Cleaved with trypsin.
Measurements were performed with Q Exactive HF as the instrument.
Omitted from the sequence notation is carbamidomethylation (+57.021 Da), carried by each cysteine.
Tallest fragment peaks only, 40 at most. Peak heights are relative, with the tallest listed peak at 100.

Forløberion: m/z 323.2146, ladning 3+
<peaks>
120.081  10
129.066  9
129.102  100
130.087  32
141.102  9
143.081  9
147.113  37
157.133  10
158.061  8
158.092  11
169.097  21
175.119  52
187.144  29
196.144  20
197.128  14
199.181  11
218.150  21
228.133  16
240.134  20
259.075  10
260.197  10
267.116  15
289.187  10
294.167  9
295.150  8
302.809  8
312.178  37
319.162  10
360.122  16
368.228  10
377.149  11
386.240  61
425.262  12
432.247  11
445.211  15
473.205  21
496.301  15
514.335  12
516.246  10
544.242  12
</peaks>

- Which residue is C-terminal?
  K, that is, lysine.

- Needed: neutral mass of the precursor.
  Using (m/z − 1.00728) × 3, the mass is 966.622 Da.

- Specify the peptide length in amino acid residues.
  9 residues in total.

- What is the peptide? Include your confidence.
  VQIIKPAAK (confident)

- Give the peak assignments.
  {"129.102": "y1-H2O", "130.087": "y1-NH3", "147.113": "y1", "218.150": "y2", "228.133": "b2", "240.134": "internal PAA", "289.187": "y3", "368.228": "y4-H2O", "386.240": "y4", "514.335": "y5"}

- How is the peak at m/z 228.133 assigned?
  m/z 228.133 is identified as b2, representing the first 2 residues (VQ), charge 1+.

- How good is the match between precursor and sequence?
  With a calculated m/z of 323.2148, the error comes to -0.7 ppm.

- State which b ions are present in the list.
  b2.